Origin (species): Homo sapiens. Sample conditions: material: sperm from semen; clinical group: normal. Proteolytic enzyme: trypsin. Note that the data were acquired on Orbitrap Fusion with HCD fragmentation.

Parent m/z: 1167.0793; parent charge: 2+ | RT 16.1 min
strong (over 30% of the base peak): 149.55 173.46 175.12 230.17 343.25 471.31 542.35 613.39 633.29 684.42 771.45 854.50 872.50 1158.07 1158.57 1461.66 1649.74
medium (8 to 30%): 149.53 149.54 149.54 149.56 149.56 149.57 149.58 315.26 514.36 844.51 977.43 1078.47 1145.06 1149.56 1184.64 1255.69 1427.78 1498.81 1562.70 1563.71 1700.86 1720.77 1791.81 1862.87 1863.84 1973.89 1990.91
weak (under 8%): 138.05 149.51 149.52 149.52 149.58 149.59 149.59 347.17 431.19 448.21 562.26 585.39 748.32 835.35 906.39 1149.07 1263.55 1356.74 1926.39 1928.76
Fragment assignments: y1 +R = 175.12; y3 +GD = 347.17; y4 +T = 448.21; y5 +N = 562.26; y6 +A = 633.29; y7 +D = 748.32; y8 +S = 835.35; y9 +A = 906.39; y10 +A = 977.43; y11 +T = 1078.47; y13 +NA = 1263.55; y15 +PT = 1461.66; y16 +T = 1562.70; y17 +S = 1649.74; y18 +A = 1720.77; y19 +A = 1791.81; y21 +QA = 1990.91; b1 +(tmt)-I = 343.25; b2 +Q = 471.31; b3 +A = 542.35; b4 +A = 613.39; b5 +A = 684.42; b6 +S = 771.45; b7 +T = 872.50; b10 +PTN = 1184.64; b11 +A = 1255.69; b12 +T = 1356.74; b13 +A = 1427.78; b14 +A = 1498.81; b16 +SD = 1700.86; y4-NH3 = 431.19; y21-NH3 = 1973.89; b7-H2O = 854.50; a1 = 315.26; a3 = 514.36; a4 = 585.39; a7 = 844.51; prec-H2O 2+ = 1158.07; prec-NH3 2+ = 1158.57; whole tag = 230.17; y16 M+1 = 1563.71
Possible sequences:
#1 (tmt)-IQAAASTPTNATAASDANTGDR (prob. 99%)
Mods: a TMT 6/10/11-plex tag on the N-terminus; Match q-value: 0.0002; Stretches of unproven order: P8-T9, G20-D21